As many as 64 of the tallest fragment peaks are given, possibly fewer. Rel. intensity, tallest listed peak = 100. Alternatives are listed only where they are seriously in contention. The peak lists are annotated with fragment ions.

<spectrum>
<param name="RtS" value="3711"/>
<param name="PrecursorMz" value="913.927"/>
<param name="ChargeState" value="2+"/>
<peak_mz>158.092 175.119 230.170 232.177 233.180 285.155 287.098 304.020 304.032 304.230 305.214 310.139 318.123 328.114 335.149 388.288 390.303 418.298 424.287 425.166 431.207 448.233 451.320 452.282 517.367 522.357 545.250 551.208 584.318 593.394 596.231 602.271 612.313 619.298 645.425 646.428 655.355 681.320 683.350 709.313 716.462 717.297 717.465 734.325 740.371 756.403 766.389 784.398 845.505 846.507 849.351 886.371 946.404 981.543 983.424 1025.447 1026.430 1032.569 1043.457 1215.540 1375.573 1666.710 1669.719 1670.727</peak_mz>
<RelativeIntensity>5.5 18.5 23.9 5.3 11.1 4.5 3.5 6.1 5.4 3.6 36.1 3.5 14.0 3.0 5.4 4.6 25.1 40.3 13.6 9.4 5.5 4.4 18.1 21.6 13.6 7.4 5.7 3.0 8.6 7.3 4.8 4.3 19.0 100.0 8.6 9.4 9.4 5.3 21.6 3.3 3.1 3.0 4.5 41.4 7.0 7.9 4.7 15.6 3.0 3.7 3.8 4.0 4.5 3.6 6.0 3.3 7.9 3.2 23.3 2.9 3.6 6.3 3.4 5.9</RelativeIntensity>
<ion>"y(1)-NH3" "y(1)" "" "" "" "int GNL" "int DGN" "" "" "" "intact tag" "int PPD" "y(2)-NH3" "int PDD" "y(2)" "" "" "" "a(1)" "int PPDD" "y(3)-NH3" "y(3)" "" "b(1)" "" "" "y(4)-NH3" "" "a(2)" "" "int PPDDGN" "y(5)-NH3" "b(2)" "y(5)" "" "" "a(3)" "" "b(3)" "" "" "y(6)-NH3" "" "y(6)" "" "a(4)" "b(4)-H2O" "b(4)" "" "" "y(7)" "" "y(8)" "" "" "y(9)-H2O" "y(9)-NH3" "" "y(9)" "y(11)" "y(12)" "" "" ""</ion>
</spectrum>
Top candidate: (tmtpro)-FC(cam)ATPPDDGNLC(cam)R
Assignment confidence: very high, 99%
Modified residues: a TMTpro tag on the N-terminus, carbamidomethylation on C2 and carbamidomethylation on C12
Chemical formula: C70[13C]7H120N20[15N]2O25S2
Cleavages seen: 11 of 12
Species: Rattus norvegicus
Order not shown by the fragments: G9-N10

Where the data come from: Sampled organism(s): Rattus norvegicus. Conditions of this sample: strain: Wistar (RjHan:WI), male; material: liver; fraction: 2. Proteolysis: trypsin. The peptide ions were fragmented by HCD; the mass spectrometer was Q Exactive HF.